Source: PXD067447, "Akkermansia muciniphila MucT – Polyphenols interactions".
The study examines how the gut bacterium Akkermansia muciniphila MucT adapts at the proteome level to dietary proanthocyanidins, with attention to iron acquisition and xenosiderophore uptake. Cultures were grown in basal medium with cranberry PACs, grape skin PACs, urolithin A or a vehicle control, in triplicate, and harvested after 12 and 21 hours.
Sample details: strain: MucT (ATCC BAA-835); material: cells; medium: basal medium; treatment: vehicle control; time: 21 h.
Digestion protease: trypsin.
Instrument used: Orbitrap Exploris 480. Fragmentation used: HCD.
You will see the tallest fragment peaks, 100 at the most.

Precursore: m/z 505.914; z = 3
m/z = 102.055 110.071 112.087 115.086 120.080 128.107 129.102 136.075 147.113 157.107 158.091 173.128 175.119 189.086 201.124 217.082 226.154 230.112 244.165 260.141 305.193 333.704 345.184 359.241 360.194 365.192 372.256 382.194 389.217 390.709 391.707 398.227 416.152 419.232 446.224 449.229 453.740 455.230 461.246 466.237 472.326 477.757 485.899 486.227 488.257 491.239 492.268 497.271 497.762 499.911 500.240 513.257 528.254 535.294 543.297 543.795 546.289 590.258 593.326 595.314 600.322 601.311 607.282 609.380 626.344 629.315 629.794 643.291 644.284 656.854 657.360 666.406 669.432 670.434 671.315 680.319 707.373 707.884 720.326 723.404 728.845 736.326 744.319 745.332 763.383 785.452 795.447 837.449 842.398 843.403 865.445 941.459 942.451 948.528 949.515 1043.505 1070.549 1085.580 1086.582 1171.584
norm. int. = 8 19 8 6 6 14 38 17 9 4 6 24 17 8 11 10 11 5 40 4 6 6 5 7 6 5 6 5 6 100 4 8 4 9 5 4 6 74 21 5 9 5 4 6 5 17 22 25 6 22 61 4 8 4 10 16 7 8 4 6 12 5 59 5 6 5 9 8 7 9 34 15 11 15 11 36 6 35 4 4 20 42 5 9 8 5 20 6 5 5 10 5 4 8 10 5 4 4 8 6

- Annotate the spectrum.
  y1 +R = 175.119; y4 +TQG = 461.246; y6²⁺ +YR = 390.709; y7²⁺ +E = 455.230; y10²⁺ +SFD = 629.794; y11²⁺ +T = 680.319; b3 +RTS = 345.184; b5 +FD = 607.282; b6 +E = 736.326; b8²⁺ +YR = 528.254; b11²⁺ +TQG = 671.315; y1-H2O = 157.107; y1-NH3 = 158.091; y5-NH3 = 600.322; y6-NH3 = 763.383; y6-NH3²⁺ = 382.194; y7-H2O²⁺ = 446.224; b5-NH3 = 590.258; precursor-H2O³⁺ = 499.911; precursor-NH3³⁺ = 500.240; int. TS = 189.086; int. TQ = 230.112; E immonium = 102.055; R-NH3 immonium = 112.087; F immonium = 120.080; Y immonium = 136.075

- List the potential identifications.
  RTSFDEYRTQGR, probability 0.99

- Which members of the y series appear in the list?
  y1, y4, y6, y7, y10 and y11.